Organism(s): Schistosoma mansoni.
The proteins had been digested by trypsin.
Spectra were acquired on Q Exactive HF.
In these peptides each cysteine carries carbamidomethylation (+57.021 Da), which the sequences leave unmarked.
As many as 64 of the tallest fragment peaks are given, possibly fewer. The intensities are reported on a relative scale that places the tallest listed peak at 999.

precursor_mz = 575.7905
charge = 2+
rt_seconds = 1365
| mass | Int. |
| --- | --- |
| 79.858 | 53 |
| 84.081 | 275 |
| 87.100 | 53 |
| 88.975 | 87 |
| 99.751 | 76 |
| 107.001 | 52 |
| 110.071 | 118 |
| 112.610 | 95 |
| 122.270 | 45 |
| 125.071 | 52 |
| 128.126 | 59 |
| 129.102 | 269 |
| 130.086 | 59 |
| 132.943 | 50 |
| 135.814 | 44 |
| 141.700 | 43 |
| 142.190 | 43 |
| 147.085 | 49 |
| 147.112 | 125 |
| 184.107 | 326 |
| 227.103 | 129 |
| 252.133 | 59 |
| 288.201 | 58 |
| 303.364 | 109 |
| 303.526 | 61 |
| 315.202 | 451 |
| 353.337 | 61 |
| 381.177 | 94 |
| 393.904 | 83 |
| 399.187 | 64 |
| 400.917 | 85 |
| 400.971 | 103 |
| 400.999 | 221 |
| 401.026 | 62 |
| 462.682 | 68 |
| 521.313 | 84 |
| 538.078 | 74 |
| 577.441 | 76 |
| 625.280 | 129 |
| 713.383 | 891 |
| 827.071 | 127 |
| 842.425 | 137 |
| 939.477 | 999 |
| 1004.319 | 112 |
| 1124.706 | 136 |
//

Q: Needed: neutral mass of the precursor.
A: Mass (neutral) 1149.566 Da, computed as (m/z − 1.00728) × 2.

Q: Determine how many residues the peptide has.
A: Its length is 11 residues.

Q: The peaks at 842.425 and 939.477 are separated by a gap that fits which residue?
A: The spacing of 97.052 matches proline (P), whose residue mass is 97.053.

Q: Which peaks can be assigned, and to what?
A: 939.477 (y9), 713.383 (y7), 315.202 (y3), 184.107 (a2), 84.081 (K-NH3 immonium), 129.102 (y1-H2O), 842.425 (y8), 227.103 (internal-PE), 625.280 (internal-PEPEAT), 147.112 (y1), 399.187 (internal-PEAT), 130.086 (y1-NH3)

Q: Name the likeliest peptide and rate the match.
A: NPPEPEATPAK
Conf.: 99%

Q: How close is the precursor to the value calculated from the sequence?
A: theoretical_mz=575.7906; error=-0.1 ppm.

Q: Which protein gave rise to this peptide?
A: Eukaryotic translation initiation factor 5 (G4LVM9), residues 144 to 154.

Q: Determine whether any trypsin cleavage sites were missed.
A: Count: 0.